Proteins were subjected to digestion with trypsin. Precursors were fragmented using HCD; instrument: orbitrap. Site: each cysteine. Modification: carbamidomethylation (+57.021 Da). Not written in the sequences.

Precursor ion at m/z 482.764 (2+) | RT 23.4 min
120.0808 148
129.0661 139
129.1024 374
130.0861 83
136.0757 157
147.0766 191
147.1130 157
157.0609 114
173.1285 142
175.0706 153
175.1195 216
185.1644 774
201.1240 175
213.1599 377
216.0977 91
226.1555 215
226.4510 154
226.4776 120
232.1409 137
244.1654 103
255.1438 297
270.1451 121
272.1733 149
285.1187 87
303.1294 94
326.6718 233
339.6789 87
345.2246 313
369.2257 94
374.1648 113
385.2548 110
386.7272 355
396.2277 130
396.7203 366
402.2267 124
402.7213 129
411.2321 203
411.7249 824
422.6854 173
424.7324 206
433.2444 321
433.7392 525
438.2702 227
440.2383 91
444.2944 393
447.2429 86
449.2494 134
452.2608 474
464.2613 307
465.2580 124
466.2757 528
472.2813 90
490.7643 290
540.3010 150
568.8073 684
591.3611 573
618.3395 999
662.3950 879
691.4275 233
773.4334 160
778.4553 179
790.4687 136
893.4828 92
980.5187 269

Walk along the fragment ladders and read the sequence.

With a charge of 2+, the precursor at m/z 482.764 amounts to 963.513 Da as a neutral molecule.

y ladder (C-terminus first), start = water + proton (19.018):
y1 175.1195: +156.1017 = R
y2 232.1409: +57.0214 = G
y3 345.2246: +113.0837 = L/I
y4 444.2944: +99.0698 = V
y5 591.3611: +147.0667 = F
y6 662.3950: +71.0339 = A
y7 790.4687: +128.0737 = Q
Going from the last y ion to the whole peptide (MH+): 174.05 = a mass that would fit S + S

b series, N-terminal end first, starting from the mass of a proton (1.007):
b2 175.0706: +174.0633 = a mass that would fit S + S
b3 303.1294: +128.0588 = Q
b4 374.1648: +71.0354 = A

Sequence with mass gaps: {174.0633}QAFVLGR. L = Leu or Ile.

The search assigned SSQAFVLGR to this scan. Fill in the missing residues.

174.0633: SS, 174.064 by calculation
Peptide mass: 963.514 Da (calculated).

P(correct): 99%
Marked peaks:
- y1, 175.1195
- y2, 232.1409
- y3, 345.2246
- y4, 444.2944
- y5, 591.3611
- y6, 662.3950
- y7, 790.4687
- b2, 175.0706
- b3, 303.1294
- b4, 374.1648
- y7-17, 773.4334
- b2-18, 157.0609
- b3-18, 285.1187
- a2, 147.0766
- F immonium, 120.0808